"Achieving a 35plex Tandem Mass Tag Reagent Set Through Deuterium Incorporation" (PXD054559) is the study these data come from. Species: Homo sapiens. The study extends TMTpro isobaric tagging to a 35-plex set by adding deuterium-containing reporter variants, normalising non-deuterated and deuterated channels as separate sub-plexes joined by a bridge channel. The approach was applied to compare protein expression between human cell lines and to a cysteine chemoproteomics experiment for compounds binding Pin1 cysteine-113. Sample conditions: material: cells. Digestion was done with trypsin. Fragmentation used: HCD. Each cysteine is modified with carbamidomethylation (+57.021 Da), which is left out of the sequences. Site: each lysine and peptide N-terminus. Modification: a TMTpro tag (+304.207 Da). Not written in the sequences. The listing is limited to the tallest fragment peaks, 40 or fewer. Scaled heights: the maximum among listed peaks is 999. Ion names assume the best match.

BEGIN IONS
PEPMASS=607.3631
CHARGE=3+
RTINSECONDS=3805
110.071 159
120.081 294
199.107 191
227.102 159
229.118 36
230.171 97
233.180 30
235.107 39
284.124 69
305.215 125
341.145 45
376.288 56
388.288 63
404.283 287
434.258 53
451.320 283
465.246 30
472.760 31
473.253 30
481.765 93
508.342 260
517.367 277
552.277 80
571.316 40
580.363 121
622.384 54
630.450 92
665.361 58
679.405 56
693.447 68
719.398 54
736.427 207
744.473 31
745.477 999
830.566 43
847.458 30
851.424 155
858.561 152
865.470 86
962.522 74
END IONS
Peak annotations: {"199.107": "internal-PE-CO", "227.102": "internal-PE", "229.118": "internal-ID", "284.124": "internal-PEG", "305.215": "cleaved tag", "341.145": "internal-PEGG", "376.288": "a1", "404.283": "b1", "451.320": "y1", "472.760": "y7-H2O++", "473.253": "y7-NH3++", "481.765": "y7++", "508.342": "y2", "517.367": "b2", "622.384": "y3", "630.450": "b3", "679.405": "y4", "719.398": "y5-NH3", "736.427": "y5", "745.477": "b4", "830.566": "a5", "847.458": "y6-H2O", "858.561": "b5", "865.470": "y6", "962.522": "y7"}
Top hit: VIIDIPEGGNGK 0.99
Molecular formula: C69[13C]14H140N16[15N]4O24
Monoisotopic mass: 1819.0700 Da
Mass error: -1.4 ppm
Cleavages seen: 11 of 11
From protein: SH3 domain-containing protein 19 (SH3D19, Q5HYK7)
Position in protein: 551-562
Species: Homo sapiens
Residues whose order the peaks leave open: none